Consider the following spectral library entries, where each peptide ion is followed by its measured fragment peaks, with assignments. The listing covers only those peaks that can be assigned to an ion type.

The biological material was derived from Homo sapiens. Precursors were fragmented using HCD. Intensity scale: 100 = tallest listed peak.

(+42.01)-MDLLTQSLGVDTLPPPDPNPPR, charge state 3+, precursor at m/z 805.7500
580.323; 100 (y5+) | 986.510; 65 (y9+) | 445.232; 58 (y8++) | 493.759; 57 (y9++) | 402.171; 50 (b3+) |
792.404; 22 (y7+) | 374.176; 21 (a3+) | 289.087; 16 (b2+) | 515.256; 16 (b4+) | 407.194; 13 (internal PPPD) |
889.458; 12 (y8+) | 174.059; 11 (b1+) | 616.303; 10 (b5+) | 396.706; 9 (y7++) | 310.142; 8 (internal PPD) |
369.226; 7 (y3+) | 290.666; 5 (y5++) | 195.114; 5 (internal PP) | 201.125; 5 (internal SL) | 146.064; 4 (a1+) |
352.200; 4 (y3-NH3+) | 813.385; 4 (b7-H2O+) | 926.473; 4 (b8-H2O+) | 598.290; 3 (b5-H2O+) | 229.119; 3 (internal DL) |
726.350; 3 (b6-H2O+) | 217.082; 3 (internal DT) | 213.088; 3 (internal PD) | 167.119; 3 (internal PP-CO) | 199.072; 3 (internal DT-H2O) |
215.141; 3 (internal LT) | 969.485; 2 (y9-NH3+) | 129.103; 1 (internal GV-CO) | 831.402; 1 (b7+) | 187.145; 1 (internal LT-CO) |
1082.557; 1 (b10-H2O+) | 175.119; 1 (y1+) | 157.098; 1 (internal GV) | 385.211; 1 (internal LGVD) | 521.237; 1 (internal PPDPN) |
212.104; 1 (internal PN) | 618.293; 1 (internal PPPDPN) | 695.344; 1 (y6+)
Probability: 0.99

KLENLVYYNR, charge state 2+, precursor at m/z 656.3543
1070.524; 100 (y8+) | 714.356; 67 (y5+) | 615.288; 60 (y4+) | 1183.608; 58 (y9+) | 941.484; 52 (y7+) |
827.439; 27 (y6+) | 647.845; 19 (precursor-NH3++) | 175.119; 19 (y1+) | 452.224; 16 (y3+) | 242.186; 14 (b2+) |
468.245; 13 (b4-NH3+) | 353.218; 12 (b3-H2O+) | 371.229; 11 (b3+) | 136.076; 11 (imm Y) | 357.177; 11 (internal LEN) |
1053.504; 10 (y8-NH3+) | 581.329; 9 (b5-NH3+) | 570.365; 7 (a5+) | 224.175; 7 (b2-H2O+) | 697.423; 7 (b6+) |
598.356; 7 (b5+) | 647.349; 6 (precursor-H2O++) | 244.092; 6 (internal EN) | 924.454; 6 (y7-NH3+) | 289.161; 6 (y2+) |
225.159; 5 (b2-NH3+) | 860.486; 5 (b7+) | 243.133; 5 (internal LE) | 215.138; 4 (internal LE-CO) | 598.259; 4 (y4-NH3+) |
1166.585; 4 (y9-NH3+) | 272.133; 4 (y2-NH3+)
Probability: 0.99